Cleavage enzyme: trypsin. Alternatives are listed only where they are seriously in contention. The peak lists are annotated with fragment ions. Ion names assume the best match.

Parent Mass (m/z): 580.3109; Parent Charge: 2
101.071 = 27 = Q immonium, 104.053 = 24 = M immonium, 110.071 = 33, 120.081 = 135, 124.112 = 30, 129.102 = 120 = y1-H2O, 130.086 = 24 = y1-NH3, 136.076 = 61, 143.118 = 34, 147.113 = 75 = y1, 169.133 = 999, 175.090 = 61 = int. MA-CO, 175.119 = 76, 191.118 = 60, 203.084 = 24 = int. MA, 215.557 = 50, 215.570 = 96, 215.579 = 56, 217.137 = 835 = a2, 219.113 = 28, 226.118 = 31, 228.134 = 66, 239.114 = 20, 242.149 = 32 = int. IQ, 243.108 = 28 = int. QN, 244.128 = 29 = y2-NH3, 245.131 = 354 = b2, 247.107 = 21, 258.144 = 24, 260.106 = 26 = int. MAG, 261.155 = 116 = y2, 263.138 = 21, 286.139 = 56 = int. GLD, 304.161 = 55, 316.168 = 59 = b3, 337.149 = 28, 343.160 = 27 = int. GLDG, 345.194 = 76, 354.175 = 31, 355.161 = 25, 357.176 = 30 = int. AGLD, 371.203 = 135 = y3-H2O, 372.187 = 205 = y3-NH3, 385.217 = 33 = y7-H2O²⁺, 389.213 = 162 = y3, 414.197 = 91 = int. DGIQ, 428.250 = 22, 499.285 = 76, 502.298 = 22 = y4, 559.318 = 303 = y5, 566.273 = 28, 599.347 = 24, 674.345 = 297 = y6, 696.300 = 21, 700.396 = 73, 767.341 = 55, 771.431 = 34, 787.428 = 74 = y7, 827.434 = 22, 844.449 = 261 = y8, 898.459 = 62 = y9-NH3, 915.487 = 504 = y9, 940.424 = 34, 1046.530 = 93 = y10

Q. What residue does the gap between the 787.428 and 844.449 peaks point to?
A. Delta = 57.021; match: glycine (G) (residue mass 57.021).

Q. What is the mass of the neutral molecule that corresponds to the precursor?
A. 1158.607 Da, where the mass equals 2 times (m/z − 1.00728).

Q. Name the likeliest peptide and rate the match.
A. LMAGLDGIQNK
Certainty: very high

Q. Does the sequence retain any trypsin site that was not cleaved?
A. There are none.

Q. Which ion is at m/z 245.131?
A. m/z 245.131 is b2: the first 2 residues (LM), charge 1+.

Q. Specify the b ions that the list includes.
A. b2 and b3.

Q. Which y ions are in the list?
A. y1, y2, y3, y4, y5, y6, y7, y8, y9 and y10.